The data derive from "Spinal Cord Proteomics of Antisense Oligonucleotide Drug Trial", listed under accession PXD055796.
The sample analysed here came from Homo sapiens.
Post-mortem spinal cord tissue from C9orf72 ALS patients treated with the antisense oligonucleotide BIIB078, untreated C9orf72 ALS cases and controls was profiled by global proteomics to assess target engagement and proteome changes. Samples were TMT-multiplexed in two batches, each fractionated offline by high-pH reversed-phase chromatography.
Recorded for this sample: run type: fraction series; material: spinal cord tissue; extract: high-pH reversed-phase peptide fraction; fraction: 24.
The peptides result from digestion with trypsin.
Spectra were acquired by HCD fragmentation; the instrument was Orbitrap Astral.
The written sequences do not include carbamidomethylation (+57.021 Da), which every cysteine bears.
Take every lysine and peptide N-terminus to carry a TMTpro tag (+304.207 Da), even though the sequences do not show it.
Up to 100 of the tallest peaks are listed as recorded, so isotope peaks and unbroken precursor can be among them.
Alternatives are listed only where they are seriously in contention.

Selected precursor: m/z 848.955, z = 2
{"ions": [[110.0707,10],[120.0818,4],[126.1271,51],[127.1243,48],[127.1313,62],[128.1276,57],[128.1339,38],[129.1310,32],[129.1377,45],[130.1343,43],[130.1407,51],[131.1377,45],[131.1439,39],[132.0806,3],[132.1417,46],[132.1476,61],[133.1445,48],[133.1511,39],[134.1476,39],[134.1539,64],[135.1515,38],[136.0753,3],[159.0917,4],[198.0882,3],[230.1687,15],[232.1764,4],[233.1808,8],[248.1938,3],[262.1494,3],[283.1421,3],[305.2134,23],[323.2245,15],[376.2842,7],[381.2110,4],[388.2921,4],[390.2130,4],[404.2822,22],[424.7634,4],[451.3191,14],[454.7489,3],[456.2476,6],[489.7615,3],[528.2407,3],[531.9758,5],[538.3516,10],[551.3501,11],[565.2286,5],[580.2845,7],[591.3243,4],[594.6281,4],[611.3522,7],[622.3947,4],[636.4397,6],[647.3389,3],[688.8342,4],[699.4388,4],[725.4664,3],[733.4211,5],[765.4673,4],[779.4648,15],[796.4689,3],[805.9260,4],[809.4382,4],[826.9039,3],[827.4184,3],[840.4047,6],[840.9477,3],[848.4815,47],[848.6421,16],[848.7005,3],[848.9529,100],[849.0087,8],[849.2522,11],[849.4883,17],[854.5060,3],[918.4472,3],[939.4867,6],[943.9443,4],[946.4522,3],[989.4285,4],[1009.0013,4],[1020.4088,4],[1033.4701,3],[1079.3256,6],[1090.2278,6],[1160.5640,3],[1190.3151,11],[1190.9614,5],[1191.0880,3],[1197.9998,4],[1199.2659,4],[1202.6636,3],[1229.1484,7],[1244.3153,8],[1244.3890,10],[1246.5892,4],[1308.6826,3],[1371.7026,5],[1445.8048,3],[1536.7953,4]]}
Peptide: VFLDCFCK (0.99)
Mods: only the fixed ones; Monoisotopic mass: 1695.8974 Da; Explained intensity: 73%; Backbone bonds with an ion: 7 of 7
Marked peaks: 848.9529 (p(2+)), 134.1539 (tag reporter), 127.1313 (tag reporter), 132.1476 (tag reporter), 128.1276 (tag reporter), 130.1407 (tag reporter), 126.1271 (tag reporter), 127.1243 (tag reporter), 133.1445 (tag reporter), 132.1417 (tag reporter), 129.1377 (tag reporter), 131.1377 (tag reporter), 130.1343 (tag reporter), 131.1439 (tag reporter), 133.1511 (tag reporter), 134.1476 (tag reporter), 135.1515 (tag reporter), 128.1339 (tag reporter), 129.1310 (tag reporter), 305.2134 (whole tag), 404.2822 (b1), 779.4648 (b4), 451.3191 (y1), 551.3501 (b2), 611.3522 (y2), 376.2842 (a1), 939.4867 (b5), 636.4397 (a3), 120.0818 (imm F), 1246.5892 (b7), 918.4472 (y4), 1033.4701 (y5)